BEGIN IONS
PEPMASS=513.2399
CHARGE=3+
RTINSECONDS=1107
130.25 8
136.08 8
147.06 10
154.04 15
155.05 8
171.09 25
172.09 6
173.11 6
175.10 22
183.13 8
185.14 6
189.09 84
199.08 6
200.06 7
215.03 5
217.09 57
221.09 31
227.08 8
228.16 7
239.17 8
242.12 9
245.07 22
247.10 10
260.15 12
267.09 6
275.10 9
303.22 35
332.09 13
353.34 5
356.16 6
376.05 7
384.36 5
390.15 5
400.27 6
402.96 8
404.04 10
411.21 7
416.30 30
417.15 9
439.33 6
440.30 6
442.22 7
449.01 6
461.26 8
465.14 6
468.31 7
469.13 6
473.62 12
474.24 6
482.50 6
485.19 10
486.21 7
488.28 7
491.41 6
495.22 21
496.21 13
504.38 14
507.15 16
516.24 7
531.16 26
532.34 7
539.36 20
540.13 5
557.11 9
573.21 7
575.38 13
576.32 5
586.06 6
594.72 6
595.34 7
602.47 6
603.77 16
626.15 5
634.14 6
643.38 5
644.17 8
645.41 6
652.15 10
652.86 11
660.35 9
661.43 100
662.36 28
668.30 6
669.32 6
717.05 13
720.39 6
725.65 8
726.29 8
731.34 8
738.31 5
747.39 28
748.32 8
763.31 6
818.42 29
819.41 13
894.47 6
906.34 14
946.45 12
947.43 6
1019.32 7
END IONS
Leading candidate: SEDEMKASEDLK[Formyl]K (70%); SEDEMKASEDLKK[Formyl] (20%)
These differ only in where the modification sits.
Neutral mass: 1536.698 Da
Assignments, taking the likeliest candidate: 147.06 is y1, 189.09 is a2, 199.08 is b2-H2O, 217.09 is b2, 303.22 is y2, 332.09 is b3, 416.30 is y3, 417.15 is y3 isotope, 461.26 is b4, 473.62 is y8++, 495.22 is b9-H2O++, 504.38 is b9++, 531.16 is y4, 532.34 is y4 isotope, 539.36 is y9++, 603.77 is y10++, 660.35 is y5, 661.43 is y11++, 720.39 is b6, 747.39 is y6, 748.32 is y6 isotope, 818.42 is y7, 819.41 is y7 isotope, 946.45 is y8, 947.43 is y8 isotope

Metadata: Source organism: Homo sapiens. Digested with trypsin. Data were collected with HCD fragmentation on Orbitrap Fusion Lumos. Fragment m/z values are accurate only to about 0.5.